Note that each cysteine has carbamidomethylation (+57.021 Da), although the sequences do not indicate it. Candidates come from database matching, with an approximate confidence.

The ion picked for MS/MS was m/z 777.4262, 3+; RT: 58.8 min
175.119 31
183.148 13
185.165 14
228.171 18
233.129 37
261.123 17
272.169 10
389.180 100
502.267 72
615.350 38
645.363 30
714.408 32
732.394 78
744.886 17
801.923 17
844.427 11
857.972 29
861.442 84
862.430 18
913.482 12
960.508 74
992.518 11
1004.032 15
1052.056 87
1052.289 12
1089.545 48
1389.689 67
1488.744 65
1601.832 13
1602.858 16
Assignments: 175.12 y1 +R | 645.36 y6 | 732.39 y7 +S | 861.44 y8 +E | 960.51 y9 +V | 1089.55 y10 +E | 1389.69 y13 +GDK | 1488.74 y14 +V | 744.89 y14^2 | 1601.83 y15 +I | 857.97 y16^2 +L | 1052.06 y19^2 +PYQ | 228.17 b2 +KV | 844.43 y8-NH3 | 913.48 b17-H2O^2 | 233.13 int(PY-CO) | 261.12 int(PY) | 389.18 int(PYQ) | 502.27 int(PYQL) | 615.35 int(PYQLI)
Putative peptide: KVPYQLIVGDKEVESGTVNVR, 0.99
Modified residues: none
Elemental formula: C103H172N28O33
Calculated mass: 2329.2642 Da
Backbone bonds with an ion: 11 of 20
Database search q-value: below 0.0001
Source protein: Threonine--tRNA ligase (thrS, A0AAX1K2R5)
Protein positions: 596-616
Taxon: Streptococcus mutans
Neutral mass: 2329.257 Da
Order not shown by the fragments: K1-V2, P3-Q5, G9-K11, G16-V20

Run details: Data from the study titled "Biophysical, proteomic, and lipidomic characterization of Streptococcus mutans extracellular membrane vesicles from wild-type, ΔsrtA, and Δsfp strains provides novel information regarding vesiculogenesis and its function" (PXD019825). The sample comes from Streptococcus mutans serotype C. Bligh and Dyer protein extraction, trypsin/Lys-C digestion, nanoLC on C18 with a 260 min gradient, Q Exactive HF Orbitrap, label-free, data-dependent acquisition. Conditions of this sample: material: cytoplasmic membrane; medium: Terleckyj defined medium; genotype: srtA deletion. Protein digestion was performed with trypsin. Spectra from Q Exactive HF.